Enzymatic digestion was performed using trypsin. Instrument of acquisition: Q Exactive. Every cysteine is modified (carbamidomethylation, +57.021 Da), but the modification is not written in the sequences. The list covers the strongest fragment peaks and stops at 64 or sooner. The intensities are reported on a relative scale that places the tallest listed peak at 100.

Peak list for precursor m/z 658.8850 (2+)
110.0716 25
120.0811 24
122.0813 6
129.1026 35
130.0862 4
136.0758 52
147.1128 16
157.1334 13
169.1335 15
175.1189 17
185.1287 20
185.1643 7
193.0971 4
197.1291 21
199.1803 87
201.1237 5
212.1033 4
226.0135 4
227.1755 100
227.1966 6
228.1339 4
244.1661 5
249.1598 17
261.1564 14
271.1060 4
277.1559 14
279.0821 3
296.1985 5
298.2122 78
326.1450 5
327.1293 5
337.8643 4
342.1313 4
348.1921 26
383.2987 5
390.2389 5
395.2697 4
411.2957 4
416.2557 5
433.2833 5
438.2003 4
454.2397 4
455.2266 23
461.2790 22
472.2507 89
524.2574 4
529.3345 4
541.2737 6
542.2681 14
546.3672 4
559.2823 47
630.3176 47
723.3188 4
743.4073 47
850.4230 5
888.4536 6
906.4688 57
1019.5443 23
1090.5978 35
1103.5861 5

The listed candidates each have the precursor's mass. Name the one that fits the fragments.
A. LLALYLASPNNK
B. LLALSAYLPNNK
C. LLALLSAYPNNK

A, peptide LLALYLASPNNK. The b and y ion matches total 12 for A, 9 for B and 9 for C.

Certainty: very strong
Fragment assignments:
y1 147.1128
y2 261.1564
y4 472.2507
y5 559.2823
y6 630.3176
y7 743.4073
y8 906.4688
y9 1019.5443
y10 1090.5978
b2 227.1755
b3 298.2122
b4 411.2957
y1-18 129.1026
y1-17 130.0862
y4-18 454.2397
y4-17 455.2266
y5-18 541.2737
y8-18 888.4536
a2 199.1803
a4 383.2987
internal LA-28 157.1334
internal LA 185.1287
internal PN 212.1033
internal LY-28 249.1598
internal LY 277.1559
internal PNN 326.1450
internal ALY 348.1921
internal LYL 390.2389
internal LALY 461.2790
Y immonium 136.0758